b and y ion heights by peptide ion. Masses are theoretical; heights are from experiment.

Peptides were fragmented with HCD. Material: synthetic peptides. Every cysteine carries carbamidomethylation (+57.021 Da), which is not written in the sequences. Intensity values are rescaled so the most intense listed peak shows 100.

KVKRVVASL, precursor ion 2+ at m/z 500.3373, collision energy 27
132.102	17	y1
219.134	41	y2
228.171	12	b2
290.171	10	y3
355.755	29	b6²⁺
356.266	9	b3
386.756	5	y7²⁺
389.239	2	y4
391.274	74	b7²⁺
434.790	100	b8²⁺
436.290	18	y8²⁺
512.367	4	b4
611.435	6	b5
644.409	15	y6
710.504	28	b6
772.504	96	y7
781.541	35	b7
868.573	10	b8
871.572	66	y8

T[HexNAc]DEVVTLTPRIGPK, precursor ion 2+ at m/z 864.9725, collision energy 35
147.113	2	y1
244.166	4	y2
301.187	6	y3
414.271	2	y4
491.806	2	y9²⁺
541.340	5	y10²⁺
590.874	2	y11²⁺
667.425	44	y6
768.473	46	y7
881.557	36	y8
982.604	100	y9
1081.673	71	y10
1180.741	19	y11
1309.784	21	y12

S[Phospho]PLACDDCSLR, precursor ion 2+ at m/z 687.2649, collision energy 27
175.119	3	y1
265.058	2	b2
288.203	1	y2
375.235	2	y3
378.142	22	b3
449.180	4	b4
463.179	3	y7²⁺
498.697	2	y8²⁺
535.266	5	y4
555.239	3	y9²⁺
603.766	14	y10²⁺
650.293	6	y5
765.320	12	y6
925.350	40	y7
996.387	100	y8
1109.471	7	y9

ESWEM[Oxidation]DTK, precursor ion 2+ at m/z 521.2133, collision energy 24
147.113	18	y1
217.082	12	b2
248.160	37	y2
363.187	31	y3
403.161	2	b3
413.176	68	y6²⁺
456.692	14	y7²⁺
510.223	77	y4
639.265	100	y5
794.266	2	b6
825.345	44	y6

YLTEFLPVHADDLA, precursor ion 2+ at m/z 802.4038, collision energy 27
203.139	10	y2
277.155	48	b2
378.202	20	b3
507.245	15	b4
641.289	29	y6
654.313	16	b5
701.338	12	b12²⁺
767.397	10	b6
837.410	100	y8
950.494	36	y9
1097.563	34	y10
1226.605	24	y11
1327.653	46	y12
1401.668	11	b12

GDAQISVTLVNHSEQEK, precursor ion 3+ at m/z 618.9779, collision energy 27
147.113	6	y1
173.056	7	b2
244.093	11	b3
276.155	1	y2
372.151	15	b4
436.199	3	y7²⁺
485.235	8	b5
485.733	4	y8²⁺
542.275	7	y9²⁺
572.267	4	b6
592.799	36	y10²⁺
620.289	5	y5
642.333	33	y11²⁺
671.336	1	b7
685.849	100	y12²⁺
742.391	62	y13²⁺
757.348	6	y6
806.420	9	y14²⁺
841.939	8	y15²⁺
871.390	17	y7
970.459	9	y8
1083.543	4	y9
1184.591	8	y10

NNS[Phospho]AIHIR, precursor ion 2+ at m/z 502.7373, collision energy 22
175.119	40	y1
229.093	34	b2
288.203	40	y2
388.694	14	y6²⁺
396.091	14	b3
425.262	100	y3
467.129	10	b4
538.346	32	y4
580.213	20	b5
609.383	53	y5
717.272	18	b6
776.381	42	y6
830.356	17	b7

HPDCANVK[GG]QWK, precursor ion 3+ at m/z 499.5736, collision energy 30
147.113	40	y1
235.119	34	b2
255.592	8	b4²⁺
291.110	8	b5²⁺
333.192	38	y2
348.132	8	b6²⁺
350.146	8	b3
352.198	12	y4²⁺
401.732	11	y5²⁺
461.251	45	y3
510.177	60	b4
574.287	9	y8²⁺
581.214	35	b5
680.327	23	y10²⁺
695.257	65	b6
703.389	100	y4
794.325	29	b7
802.457	34	y5
916.500	14	y6

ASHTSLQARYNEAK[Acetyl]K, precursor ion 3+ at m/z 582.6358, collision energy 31
147.113	18	y1
159.076	4	b2
296.135	17	b3
317.218	15	y2
388.255	8	y3
397.183	9	b4
484.215	1	b5
511.275	4	y8²⁺
575.304	6	y9²⁺
631.341	2	y5
631.846	13	y10²⁺
675.362	46	y11²⁺
679.826	10	b12²⁺
715.345	12	b13²⁺
725.358	2	b7
725.886	100	y12²⁺
794.404	13	y6
837.932	1	y14²⁺

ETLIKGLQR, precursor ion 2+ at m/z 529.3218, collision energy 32
175.119	11	y1
231.098	16	b2
301.193	12	y5²⁺
303.178	3	y2
344.182	23	b3
357.735	9	y6²⁺
414.277	20	y7²⁺
416.262	4	y3
457.266	4	b4
464.801	18	y8²⁺
473.283	75	y4
585.361	1	b5
601.378	100	y5
714.462	44	y6
827.546	21	y7
883.525	2	b8
928.594	1	y8

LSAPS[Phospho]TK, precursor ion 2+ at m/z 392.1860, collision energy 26
147.113	7	y1
201.123	51	b2
248.160	12	y2
256.609	2	y4²⁺
272.160	1	b3
292.128	7	y5²⁺
335.644	1	y6²⁺
415.159	8	y3
512.212	28	y4
583.249	54	y5
670.281	100	y6

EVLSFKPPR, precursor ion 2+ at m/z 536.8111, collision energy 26
175.119	10	y1
229.118	53	b2
272.172	3	y2
322.698	3	y5²⁺
342.202	11	b3
366.214	29	y6²⁺
369.224	81	y3
422.756	100	y7²⁺
429.234	7	b4
472.290	19	y8²⁺
497.319	35	y4
644.388	29	y5
704.398	3	b6
731.420	60	y6
844.504	43	y7

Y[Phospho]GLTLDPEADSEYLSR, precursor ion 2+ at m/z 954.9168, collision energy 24
175.119	2	y1
262.151	6	y2
301.058	4	b2
375.235	5	y3
414.142	10	b3
515.190	23	b4
538.298	5	y4
583.770	5	y10²⁺
628.274	12	b5
641.283	3	y11²⁺
667.341	2	y5
743.301	34	b6
748.349	9	y13²⁺
754.373	7	y6
804.891	5	y14²⁺
869.400	8	y7
940.437	8	y8
969.396	3	b8
1040.434	3	b9
1069.480	2	y9
1155.461	3	b10
1166.532	100	y10
1281.559	54	y11
1371.535	1	b12
1394.643	16	y12
1495.691	6	y13